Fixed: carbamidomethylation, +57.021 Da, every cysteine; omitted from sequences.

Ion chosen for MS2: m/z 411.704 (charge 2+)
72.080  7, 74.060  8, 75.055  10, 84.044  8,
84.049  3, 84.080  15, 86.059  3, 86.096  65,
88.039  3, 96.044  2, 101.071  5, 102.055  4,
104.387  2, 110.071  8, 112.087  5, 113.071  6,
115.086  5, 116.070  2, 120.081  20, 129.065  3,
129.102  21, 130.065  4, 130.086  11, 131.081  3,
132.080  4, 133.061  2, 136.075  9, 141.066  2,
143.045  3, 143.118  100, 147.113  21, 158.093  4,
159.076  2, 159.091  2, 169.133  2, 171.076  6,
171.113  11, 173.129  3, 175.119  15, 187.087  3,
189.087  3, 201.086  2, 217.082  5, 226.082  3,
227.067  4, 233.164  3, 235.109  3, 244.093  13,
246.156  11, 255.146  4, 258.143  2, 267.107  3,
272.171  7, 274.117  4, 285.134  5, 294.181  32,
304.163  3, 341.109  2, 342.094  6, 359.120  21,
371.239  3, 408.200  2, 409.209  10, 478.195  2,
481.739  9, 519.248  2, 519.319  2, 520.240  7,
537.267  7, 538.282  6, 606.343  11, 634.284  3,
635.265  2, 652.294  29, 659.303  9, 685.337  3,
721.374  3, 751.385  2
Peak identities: 147.113 y1, 294.181 y2, 409.209 y3, 537.267 y4, 652.294 y5, 171.113 b2, 129.102 y1-H2O, 130.086 y1-NH3, 520.240 y4-NH3, 634.284 y5-H2O, 635.265 y5-NH3, 143.118 a2, 258.143 a3, 244.093 int. DQ, 359.120 int. DQD, 84.044 immonium Q-NH3, 84.080 immonium K-NH3, 86.096 immonium L/I, 88.039 immonium D, 101.071 immonium Q, 120.081 immonium F
Candidates:
1) GIDQDFK, probability 99%
Mods: none | Molecular formula: C36H55N9O13 | Calculated monoisotopic mass: 821.3919 Da | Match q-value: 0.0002 | Measured neutral mass: 821.393 Da

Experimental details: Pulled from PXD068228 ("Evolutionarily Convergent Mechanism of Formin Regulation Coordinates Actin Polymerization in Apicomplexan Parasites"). Species: Toxoplasma gondii ME49. Recorded for this sample: strain: ME49; extract: in-gel tryptic digest. The digest was prepared with trypsin. Instrument = Orbitrap Eclipse.